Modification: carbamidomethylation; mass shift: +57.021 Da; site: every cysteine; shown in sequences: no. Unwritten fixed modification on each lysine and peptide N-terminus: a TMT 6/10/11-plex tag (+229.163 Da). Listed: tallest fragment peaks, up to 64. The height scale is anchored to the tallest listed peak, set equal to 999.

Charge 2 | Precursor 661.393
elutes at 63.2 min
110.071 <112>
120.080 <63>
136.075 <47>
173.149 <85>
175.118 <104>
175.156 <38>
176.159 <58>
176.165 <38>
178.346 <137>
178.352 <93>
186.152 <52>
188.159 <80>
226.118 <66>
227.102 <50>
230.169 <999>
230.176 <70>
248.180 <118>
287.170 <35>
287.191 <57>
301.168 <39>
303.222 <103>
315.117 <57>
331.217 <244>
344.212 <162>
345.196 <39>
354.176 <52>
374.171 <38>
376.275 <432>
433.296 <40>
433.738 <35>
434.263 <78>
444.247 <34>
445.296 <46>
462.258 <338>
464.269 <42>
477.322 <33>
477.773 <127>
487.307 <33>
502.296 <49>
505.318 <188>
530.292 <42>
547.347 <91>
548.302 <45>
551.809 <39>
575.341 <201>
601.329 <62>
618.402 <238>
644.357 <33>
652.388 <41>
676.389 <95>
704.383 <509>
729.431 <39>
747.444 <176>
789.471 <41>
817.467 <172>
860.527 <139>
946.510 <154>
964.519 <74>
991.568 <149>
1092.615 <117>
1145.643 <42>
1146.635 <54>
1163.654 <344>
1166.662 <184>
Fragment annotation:
376.275,y1
505.318,y2
618.402,y3
747.444,y4
860.527,y5
991.568,y6
331.217,b1
462.258,b2
575.341,b3
704.383,b4
817.467,b5
946.510,b6
487.307,y2-H2O
729.431,y4-H2O
444.247,b2-H2O
303.222,a1
434.263,a2
547.347,a3
676.389,a4
789.471,a5
652.388,precursor-H2O(2+)
374.171,int(MLE)
230.169,whole tag
Plausible peptides:
* TMLELEK (99%)
Monoisotopic mass: 1320.7729 Da | Share of listed intensity explained: 60% | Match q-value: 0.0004 | Order not shown by the fragments: none

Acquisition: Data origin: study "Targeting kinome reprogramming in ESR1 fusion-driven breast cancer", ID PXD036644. Species in the dataset: Homo sapiens and Mus musculus. Sample conditions: material: patient-derived xenograft tumor; clinical group: ER-positive breast cancer; fraction: 04. Proteins were subjected to digestion with trypsin. Instrument: LTQ Orbitrap, HCD.